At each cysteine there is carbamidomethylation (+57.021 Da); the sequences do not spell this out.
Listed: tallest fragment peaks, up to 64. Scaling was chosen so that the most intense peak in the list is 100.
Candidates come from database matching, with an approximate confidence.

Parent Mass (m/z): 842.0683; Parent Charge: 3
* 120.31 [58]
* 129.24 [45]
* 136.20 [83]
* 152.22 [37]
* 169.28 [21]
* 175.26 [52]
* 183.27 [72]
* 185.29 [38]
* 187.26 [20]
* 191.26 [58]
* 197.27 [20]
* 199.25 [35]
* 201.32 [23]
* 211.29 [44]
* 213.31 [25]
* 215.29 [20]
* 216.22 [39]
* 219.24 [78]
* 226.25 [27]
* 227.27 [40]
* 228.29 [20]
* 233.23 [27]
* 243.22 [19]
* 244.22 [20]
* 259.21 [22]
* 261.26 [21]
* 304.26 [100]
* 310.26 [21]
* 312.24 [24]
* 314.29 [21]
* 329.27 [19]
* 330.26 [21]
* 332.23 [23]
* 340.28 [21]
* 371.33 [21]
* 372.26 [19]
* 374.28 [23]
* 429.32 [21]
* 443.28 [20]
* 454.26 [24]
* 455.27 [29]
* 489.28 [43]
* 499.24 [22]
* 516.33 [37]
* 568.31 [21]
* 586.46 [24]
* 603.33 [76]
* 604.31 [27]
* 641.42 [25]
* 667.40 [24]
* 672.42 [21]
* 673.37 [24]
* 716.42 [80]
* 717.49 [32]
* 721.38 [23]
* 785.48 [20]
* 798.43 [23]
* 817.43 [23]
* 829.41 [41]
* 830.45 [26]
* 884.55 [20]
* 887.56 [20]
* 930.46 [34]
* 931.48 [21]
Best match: AFLPIYDFSYEM[Oxidation]TTLLSPDER
Reliability: 99%
Runners-up: none found
Calculated mass: 2523.1879 Da | Precursor mass error: -1.9 ppm | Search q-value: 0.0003 | Protein match: Universal stress protein E (uspE, P0AAC2) | Protein positions: 37-57 | Organism: Escherichia coli
Fragment matches: 304.26 (y(2)), 136.20 (immonium Y), 716.42 (y(6)), 219.24 (b(2)), 603.33 (y(5)), 191.26 (a(2)), 120.31 (immonium F), 175.26 (y(1)), 829.41 (y(7)), 516.33 (y(4)), 930.46 (y(8)), 717.49 (y(6) isotope), 604.31 (y(5) isotope), 830.45 (y(7) isotope), 332.23 (b(3)), 499.24 (y(4)-NH3), 314.29 (b(3)-H2O), 931.48 (y(8) isotope), 429.32 (b(4))

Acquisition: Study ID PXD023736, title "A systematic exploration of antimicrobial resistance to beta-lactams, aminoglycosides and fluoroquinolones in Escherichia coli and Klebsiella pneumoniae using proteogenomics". Sampled organism(s): Escherichia coli. Sample conditions: material: cell pellet; medium: Mueller-Hinton II broth; time: overnight culture. Enzyme used for proteolysis: trypsin. Acquired on Orbitrap Fusion Lumos with HCD. Expect fragment mass errors of up to 0.5 m/z.